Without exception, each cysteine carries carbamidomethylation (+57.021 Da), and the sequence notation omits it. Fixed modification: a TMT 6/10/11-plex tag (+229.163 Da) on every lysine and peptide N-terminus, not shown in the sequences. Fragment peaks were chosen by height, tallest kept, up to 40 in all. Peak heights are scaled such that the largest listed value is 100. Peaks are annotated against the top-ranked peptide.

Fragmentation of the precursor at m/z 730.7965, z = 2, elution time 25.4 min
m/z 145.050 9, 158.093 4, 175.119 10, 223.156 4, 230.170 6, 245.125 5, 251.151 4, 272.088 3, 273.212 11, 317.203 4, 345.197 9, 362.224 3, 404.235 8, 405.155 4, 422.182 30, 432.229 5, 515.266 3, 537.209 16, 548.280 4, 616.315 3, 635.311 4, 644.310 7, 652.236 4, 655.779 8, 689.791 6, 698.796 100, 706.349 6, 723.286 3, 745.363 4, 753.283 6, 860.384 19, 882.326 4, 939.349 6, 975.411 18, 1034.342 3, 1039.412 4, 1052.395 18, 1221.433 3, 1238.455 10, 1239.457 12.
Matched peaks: {"y1-NH3": 158.093, "y1": 175.119, "intact tag": 230.170, "y2-NH3": 245.125, "a1": 317.203, "b1": 345.197, "a2": 404.235, "y3-NH3": 405.155, "y3": 422.182, "b2": 432.229, "b3-CH4SO": 515.266, "y4": 537.209, "b4-CH4SO": 644.310, "y5": 652.236, "prec-CH4SO 2+": 698.796, "y6": 753.283, "b6-CH4SO": 860.384, "y7": 882.326, "b7-CH4SO": 975.411, "b7": 1039.412, "y9-CH4SO": 1052.395}
What it could be:
#1 DSM(+15.99)ETDDCSR | 99%
PTMs: oxidation on M3
Formula: C51[13C]4H90N15[15N]O26S2
Precursor mass error: +1.8 ppm
Explained intensity: 73%
Bond coverage: 8 of 9
Species: Homo sapiens

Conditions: Species of origin: Homo sapiens. Experimental condition: material: cells; medium: IMDM with GlutaMAX and 10% fetal bovine serum; extract: pSer/pThr phosphopeptides (Ti4+-IMAC). Peptides were generated by digestion with trypsin. Acquisition: HCD on Q Exactive Plus.